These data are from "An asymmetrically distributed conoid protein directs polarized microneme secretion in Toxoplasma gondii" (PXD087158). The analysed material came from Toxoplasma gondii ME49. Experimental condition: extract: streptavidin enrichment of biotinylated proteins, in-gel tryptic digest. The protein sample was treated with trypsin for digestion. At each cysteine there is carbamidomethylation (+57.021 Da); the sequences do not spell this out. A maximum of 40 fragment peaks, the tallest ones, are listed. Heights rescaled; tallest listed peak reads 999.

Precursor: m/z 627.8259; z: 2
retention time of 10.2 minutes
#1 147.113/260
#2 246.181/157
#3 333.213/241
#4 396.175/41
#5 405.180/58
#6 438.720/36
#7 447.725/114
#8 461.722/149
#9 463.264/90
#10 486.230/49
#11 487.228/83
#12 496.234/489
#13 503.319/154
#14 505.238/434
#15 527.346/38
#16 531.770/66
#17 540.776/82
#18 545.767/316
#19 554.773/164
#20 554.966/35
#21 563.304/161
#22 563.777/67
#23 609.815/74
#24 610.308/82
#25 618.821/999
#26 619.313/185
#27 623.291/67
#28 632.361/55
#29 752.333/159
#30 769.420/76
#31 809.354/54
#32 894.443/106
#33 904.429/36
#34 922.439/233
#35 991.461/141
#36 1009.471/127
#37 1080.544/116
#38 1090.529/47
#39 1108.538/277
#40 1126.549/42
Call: EAERHEGISVK [almost certain]
Formula: C52H87N17O19
Theoretical neutral mass: 1253.6364 Da
Share of listed intensity explained: 88%
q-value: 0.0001
Protein: AP2 domain transcription factor AP2XII-1 (AP2XII1, S8EQW3)
Protein positions: 1574-1584
Observed mass: 1253.637 Da
Order not shown by the fragments: A2-E3
Fragment annotation:
#1 147.113/260 (y1)
#2 246.181/157 (y2)
#3 333.213/241 (y3)
#4 396.175/41 (b7-H2O²⁺)
#5 405.180/58 (b7²⁺)
#6 438.720/36 (n/a)
#7 447.725/114 (n/a)
#8 461.722/149 (b8²⁺)
#9 463.264/90 (y8²⁺)
#10 486.230/49 (b4)
#11 487.228/83 (n/a)
#12 496.234/489 (b9-H2O²⁺)
#13 503.319/154 (y5)
#14 505.238/434 (b9²⁺)
#15 527.346/38 (n/a)
#16 531.770/66 (n/a)
#17 540.776/82 (n/a)
#18 545.767/316 (b10-H2O²⁺)
#19 554.773/164 (b10²⁺)
#20 554.966/35 (n/a)
#21 563.304/161 (y10²⁺)
#22 563.777/67 (n/a)
#23 609.815/74 (n/a)
#24 610.308/82 (n/a)
#25 618.821/999 (precursor-H2O²⁺)
#26 619.313/185 (precursor-NH3²⁺)
#27 623.291/67 (b5)
#28 632.361/55 (y6)
#29 752.333/159 (b6)
#30 769.420/76 (y7)
#31 809.354/54 (b7)
#32 894.443/106 (a8)
#33 904.429/36 (b8-H2O)
#34 922.439/233 (b8)
#35 991.461/141 (b9-H2O)
#36 1009.471/127 (b9)
#37 1080.544/116 (a10)
#38 1090.529/47 (b10-H2O)
#39 1108.538/277 (b10)
#40 1126.549/42 (n/a)